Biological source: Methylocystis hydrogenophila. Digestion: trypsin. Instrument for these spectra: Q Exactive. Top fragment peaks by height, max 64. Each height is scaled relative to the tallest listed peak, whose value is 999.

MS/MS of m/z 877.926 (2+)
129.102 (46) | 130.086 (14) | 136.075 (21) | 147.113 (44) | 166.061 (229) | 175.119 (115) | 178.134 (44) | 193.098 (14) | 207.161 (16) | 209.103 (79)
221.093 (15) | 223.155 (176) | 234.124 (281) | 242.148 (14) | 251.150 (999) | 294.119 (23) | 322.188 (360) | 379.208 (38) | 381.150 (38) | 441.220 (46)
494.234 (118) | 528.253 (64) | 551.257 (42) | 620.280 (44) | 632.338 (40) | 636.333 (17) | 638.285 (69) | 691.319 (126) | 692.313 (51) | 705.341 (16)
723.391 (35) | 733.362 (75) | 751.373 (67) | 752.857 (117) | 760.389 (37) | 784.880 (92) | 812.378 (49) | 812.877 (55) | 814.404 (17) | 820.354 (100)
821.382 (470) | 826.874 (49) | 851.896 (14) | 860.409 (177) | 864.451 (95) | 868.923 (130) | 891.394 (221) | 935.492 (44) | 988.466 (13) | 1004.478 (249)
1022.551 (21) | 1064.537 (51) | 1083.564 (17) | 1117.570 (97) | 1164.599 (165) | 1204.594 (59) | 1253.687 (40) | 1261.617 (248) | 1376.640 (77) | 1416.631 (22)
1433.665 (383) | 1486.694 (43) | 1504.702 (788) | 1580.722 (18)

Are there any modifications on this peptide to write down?
Modifications to report: none.

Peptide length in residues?
It has 16 residues.

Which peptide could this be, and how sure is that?
LHAGDGSILAEYSHER, confident, 99%

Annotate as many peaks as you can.
  136.075 Imm-Y
  175.119 y1
  209.103 internal-HA
  223.155 a2
  251.150 b2
  322.188 b3
  379.208 b4
  381.150 internal-HAGD
  441.220 y3
  494.234 b5
  528.253 y4
  551.257 b6
  620.280 b7-H2O
  638.285 b7
  691.319 y5
  733.362 b8-H2O
  751.373 b8
  752.857 y14++
  812.378 y15-H2O++
  812.877 y15-NH3++
  820.354 y6
  821.382 y15++
  864.451 b9
  868.923 precursor-H2O++
  891.394 y7
  935.492 b10
  1004.478 y8
  1064.537 b11
  1117.570 y9
  1204.594 y10
  1261.617 y11
  1376.640 y12
  1416.631 y13-NH3
  1433.665 y13
  1486.694 y14-H2O
  1504.702 y14
  1580.722 b15